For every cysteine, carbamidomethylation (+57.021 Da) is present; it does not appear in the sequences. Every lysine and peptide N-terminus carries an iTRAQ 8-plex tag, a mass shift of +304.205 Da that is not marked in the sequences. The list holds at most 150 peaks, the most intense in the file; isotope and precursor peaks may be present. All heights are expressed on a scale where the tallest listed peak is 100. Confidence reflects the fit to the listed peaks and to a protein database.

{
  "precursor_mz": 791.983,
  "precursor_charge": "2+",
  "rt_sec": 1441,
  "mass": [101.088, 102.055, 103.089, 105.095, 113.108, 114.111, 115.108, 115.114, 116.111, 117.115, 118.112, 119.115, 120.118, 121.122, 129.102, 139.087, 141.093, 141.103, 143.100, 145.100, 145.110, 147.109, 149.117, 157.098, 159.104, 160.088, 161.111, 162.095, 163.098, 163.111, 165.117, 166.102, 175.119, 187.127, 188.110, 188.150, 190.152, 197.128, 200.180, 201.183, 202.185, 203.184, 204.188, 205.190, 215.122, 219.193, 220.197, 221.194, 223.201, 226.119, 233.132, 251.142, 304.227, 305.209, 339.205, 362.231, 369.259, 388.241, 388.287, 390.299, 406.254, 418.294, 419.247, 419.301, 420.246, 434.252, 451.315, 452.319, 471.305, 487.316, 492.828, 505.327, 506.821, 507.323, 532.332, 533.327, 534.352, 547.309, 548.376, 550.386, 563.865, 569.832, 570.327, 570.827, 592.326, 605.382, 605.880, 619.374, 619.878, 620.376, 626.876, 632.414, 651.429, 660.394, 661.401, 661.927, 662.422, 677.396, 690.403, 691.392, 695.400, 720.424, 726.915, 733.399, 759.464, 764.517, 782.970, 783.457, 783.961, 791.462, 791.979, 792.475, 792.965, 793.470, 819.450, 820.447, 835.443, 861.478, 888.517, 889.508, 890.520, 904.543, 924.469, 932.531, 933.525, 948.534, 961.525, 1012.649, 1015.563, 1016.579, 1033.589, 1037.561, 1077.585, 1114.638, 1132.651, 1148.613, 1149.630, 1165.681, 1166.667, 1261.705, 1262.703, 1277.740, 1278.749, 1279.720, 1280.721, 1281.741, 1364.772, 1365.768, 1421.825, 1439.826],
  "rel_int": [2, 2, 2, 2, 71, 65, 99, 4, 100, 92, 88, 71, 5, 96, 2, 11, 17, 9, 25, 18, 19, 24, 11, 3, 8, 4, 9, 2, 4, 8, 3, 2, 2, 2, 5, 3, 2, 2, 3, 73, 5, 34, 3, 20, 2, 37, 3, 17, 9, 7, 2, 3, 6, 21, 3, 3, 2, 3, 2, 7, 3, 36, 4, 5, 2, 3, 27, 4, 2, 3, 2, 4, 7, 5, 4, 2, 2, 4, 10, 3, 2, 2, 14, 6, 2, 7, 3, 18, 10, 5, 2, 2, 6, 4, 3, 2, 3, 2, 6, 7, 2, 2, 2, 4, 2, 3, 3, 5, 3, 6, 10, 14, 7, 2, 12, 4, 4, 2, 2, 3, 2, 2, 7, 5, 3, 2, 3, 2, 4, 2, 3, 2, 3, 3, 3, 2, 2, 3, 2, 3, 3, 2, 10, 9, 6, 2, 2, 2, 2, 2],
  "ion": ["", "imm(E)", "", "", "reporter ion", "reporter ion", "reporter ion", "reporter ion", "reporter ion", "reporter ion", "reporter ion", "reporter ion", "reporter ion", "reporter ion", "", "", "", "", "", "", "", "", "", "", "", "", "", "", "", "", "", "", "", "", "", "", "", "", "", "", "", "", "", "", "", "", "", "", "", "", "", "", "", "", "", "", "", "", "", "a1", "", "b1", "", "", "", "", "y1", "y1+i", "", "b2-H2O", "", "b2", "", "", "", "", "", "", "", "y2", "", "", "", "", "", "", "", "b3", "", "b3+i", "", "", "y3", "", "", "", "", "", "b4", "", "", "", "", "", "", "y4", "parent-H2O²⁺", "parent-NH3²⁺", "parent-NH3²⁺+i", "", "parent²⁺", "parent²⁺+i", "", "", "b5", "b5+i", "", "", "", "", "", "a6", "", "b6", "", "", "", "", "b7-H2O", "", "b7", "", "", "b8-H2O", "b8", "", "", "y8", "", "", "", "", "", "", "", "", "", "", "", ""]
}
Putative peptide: LSNAEITVK 99%
Modifications: only the fixed ones | Cleavages seen: 8 of 8 | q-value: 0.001 | Taxon: Microcystis aeruginosa

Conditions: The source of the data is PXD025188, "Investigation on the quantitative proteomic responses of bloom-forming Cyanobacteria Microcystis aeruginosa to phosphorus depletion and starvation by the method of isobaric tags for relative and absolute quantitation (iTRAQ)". Taxonomy: Microcystis aeruginosa. Experimental condition: strain: FACHB-905; material: cells; medium: BG-11 with varied phosphorus; time: 7 days; mixed conditions: phosphorus 5.4 mg/L (2 replicates), 0.054 mg/L (3 replicates), 0 mg/L (3 replicates); fraction: SCX fraction 7. Peptides were generated by digestion with trypsin. Fragment spectra were generated by HCD and measured on Q Exactive HF.